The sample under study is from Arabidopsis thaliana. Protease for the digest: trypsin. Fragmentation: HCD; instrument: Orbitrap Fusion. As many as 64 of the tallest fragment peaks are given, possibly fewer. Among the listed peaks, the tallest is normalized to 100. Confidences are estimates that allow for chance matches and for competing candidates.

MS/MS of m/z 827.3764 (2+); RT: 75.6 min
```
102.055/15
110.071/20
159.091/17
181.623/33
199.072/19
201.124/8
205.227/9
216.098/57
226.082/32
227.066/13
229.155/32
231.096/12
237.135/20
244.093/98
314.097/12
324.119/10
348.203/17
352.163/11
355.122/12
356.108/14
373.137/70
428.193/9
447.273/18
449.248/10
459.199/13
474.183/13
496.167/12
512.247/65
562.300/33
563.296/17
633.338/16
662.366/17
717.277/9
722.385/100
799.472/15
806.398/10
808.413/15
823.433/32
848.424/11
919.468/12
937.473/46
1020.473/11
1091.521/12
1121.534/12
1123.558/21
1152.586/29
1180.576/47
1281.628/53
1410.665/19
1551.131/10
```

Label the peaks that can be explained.
y5 (512.247), y7 (722.385), y8 (823.433), y9 (937.473), y10 (1123.558), y11 (1180.576), y12 (1281.628), y13 (1410.665), b2 (244.093), b3 (373.137), b4 (474.183), y9-18 (919.468), b2-18 (226.082), b2-17 (227.066), b3-18 (355.122), b3-17 (356.108), a2 (216.098), HV internal (237.135), PIH internal (348.203), HVD internal (352.163), PIHV internal (447.273), TPIH internal (449.248), TGWN internal (459.199), PIHVD internal (562.300), PIHVDA internal (633.338), imm. E (102.055), imm. H (110.071), imm. W (159.091)

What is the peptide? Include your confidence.
NEETGWNTPIHVDAA (0.99)